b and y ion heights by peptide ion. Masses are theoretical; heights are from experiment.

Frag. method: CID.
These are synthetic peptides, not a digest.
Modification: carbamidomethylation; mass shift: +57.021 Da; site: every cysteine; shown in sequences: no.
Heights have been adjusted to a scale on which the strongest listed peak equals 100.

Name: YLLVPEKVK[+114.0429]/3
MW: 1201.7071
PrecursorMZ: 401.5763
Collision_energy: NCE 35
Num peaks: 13
261.1557 2 y1
277.1547 28 b2
357.7109 100 y5++
360.2242 1 y2
390.2387 6 b3
407.2451 3 y6++
463.7871 9 y7++
488.3191 3 y3
489.3072 6 b4
520.3292 2 y8++
617.3617 2 y4
714.4145 21 y5
715.4025 7 b6

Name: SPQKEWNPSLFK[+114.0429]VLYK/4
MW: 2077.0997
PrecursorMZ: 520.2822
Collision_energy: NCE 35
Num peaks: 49
147.1128 2 y1
185.0921 13 b2
212.1337 2 y3++
261.6679 5 y4++
285.6477 3 b5++
304.5165 2 y6+++
310.1761 100 y2
313.1506 3 b3
342.2112 9 y7+++
371.2219 3 y8+++
378.6874 11 b6++
382.7369 26 y5++
403.5728 24 y9+++
423.2602 65 y3
435.7089 27 b7++
441.2456 10 b4
456.2711 49 y6++
484.2352 22 b8++
503.6135 18 y11+++
512.8131 6 y7++
522.3286 2 y4
527.7513 14 b9++
546.6277 7 y12+++
552.6229 34 b13+++
556.3292 7 y8++
570.2882 15 b5
584.2933 69 b10++
589.3260 13 y13+++
590.3176 57 b14+++
604.8555 98 y9++
632.0122 53 y14+++
644.6720 32 b15+++
657.8275 28 b11++
661.8770 10 y10++
664.3632 28 y15+++
754.9166 4 y11++
756.3675 12 b6
764.4665 26 y5
778.8964 23 b12++
819.4379 7 y12++
828.4307 20 b13++
870.4105 25 b7
884.9727 8 b14++
911.5349 12 y6
966.5043 1 b15++
967.4632 1 b8
1024.6190 3 y7
1054.4952 2 b9
1167.5793 2 b10

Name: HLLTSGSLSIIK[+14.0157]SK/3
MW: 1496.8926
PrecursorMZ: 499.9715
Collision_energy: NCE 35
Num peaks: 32
234.1448 2 y2
245.1734 1 y4++
251.1503 25 b2
301.7154 5 y5++
345.2314 20 y6++
348.6874 3 b7++
364.2343 3 b3
376.2554 11 y3
401.7735 10 y7++
405.2294 3 b8++
445.2895 4 y8++
448.7455 11 b9++
465.2820 3 b4
473.8002 4 y9++
489.3395 43 y4
517.3162 7 y10++
552.3140 2 b5
567.8401 20 y11++
602.4236 24 y5
609.3355 7 b6
624.3821 100 y12++
676.4008 3 b13++
680.9241 38 y13++
689.4556 48 y6
696.3675 26 b7
802.5397 4 y7
809.4516 7 b8
896.4836 6 b9
946.5931 1 y9
1009.5677 2 b10
1033.6252 2 y10
1122.6517 2 b11

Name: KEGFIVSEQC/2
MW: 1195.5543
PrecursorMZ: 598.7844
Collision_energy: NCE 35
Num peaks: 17
179.0485 7 y1
258.1448 3 b2
307.1071 15 y2
436.1497 3 y3
445.7346 1 b8++
462.2347 11 b4
509.7638 2 b9++
523.1817 63 y4
575.3188 34 b5
622.2501 28 y5
674.3872 100 b6
735.3342 13 y6
761.4192 14 b7
882.4026 1 y7
890.4618 20 b8
939.4241 3 y8
1018.5204 39 b9

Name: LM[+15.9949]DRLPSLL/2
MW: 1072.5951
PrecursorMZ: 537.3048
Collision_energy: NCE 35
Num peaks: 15
245.1860 5 y2
261.1267 2 b2
371.6995 2 b6++
376.1537 1 b3
407.2451 2 y7++
415.2155 11 b7++
429.2708 20 y4
471.7575 100 b8++
480.7628 5 y8++
645.3389 22 b5
698.4559 2 y6
742.3916 2 b6
813.4828 9 y7
829.4236 13 b7
942.5077 11 b8

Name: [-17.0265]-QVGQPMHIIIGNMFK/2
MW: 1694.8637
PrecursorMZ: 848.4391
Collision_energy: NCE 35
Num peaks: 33
294.1812 10 y2
396.1878 26 b4
425.2217 10 y3
493.2405 19 b5
494.2577 9 b9++
536.8022 17 y9++
539.2646 8 y4
550.7997 6 b10++
579.3104 8 b11++
596.2861 76 y5
602.3225 3 y10++
624.2810 7 b6
636.3319 3 b12++
650.8489 100 y11++
701.8521 16 b13++
709.3702 59 y6
714.8782 8 y12++
743.3889 20 y13++
761.3399 56 b7
775.3864 6 b14++
792.9231 4 y14++
822.4542 84 y7
874.4240 50 b8
935.5383 59 y8
987.5081 66 b9
1072.5972 64 y9
1100.5922 57 b10
1157.6135 8 b11
1203.6377 8 y10
1271.6565 14 b12
1300.6904 75 y11
1402.6970 18 b13
1549.7654 13 b14

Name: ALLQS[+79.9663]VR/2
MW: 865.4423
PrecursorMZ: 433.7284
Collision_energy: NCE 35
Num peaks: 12
175.1190 16 y1
185.1284 48 b2
274.1874 12 y2
298.2125 22 b3
341.6678 100 y5++
398.2098 16 y6++
426.2711 5 b4
441.1857 16 y3
569.2443 37 y4
593.2695 1 b5
682.3284 98 y5
692.3379 3 b6